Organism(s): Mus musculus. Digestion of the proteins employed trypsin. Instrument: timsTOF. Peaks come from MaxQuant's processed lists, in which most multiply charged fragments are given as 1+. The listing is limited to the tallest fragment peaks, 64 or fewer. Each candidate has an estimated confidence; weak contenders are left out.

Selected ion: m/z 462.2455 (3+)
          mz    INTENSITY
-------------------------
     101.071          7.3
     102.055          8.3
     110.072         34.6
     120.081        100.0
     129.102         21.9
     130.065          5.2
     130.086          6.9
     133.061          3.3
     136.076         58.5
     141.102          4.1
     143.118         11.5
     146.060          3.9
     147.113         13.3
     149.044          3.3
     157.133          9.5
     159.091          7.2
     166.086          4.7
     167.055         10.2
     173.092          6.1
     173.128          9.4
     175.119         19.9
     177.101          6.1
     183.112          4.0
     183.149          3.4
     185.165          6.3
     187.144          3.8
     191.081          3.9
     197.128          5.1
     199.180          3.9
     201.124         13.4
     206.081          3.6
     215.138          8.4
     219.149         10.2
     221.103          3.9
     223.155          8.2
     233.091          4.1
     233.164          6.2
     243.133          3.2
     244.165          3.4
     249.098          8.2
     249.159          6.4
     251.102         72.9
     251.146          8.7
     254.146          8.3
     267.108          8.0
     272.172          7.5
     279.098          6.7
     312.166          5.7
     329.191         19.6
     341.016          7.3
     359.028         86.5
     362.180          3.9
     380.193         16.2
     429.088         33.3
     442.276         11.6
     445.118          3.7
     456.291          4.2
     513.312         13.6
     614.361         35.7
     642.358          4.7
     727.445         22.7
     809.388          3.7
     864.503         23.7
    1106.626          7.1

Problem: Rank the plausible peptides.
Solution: DYLEHITAIGPR
Confidence: firm, 99%

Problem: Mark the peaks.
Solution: 175.12 y1, 272.17 y2, 329.19 y3, 442.28 y4, 513.31 y5, 614.36 y6, 727.45 y7, 864.50 y8, 1106.63 y10, 279.10 b2, 312.17 y3-NH3, 251.10 a2, 362.18 int. LEH-H2O, 380.19 int. LEH, 102.06 immonium E, 110.07 immonium H, 136.08 immonium Y

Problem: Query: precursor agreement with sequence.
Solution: Calculated m/z 462.2455 implies an error of 0.0 ppm.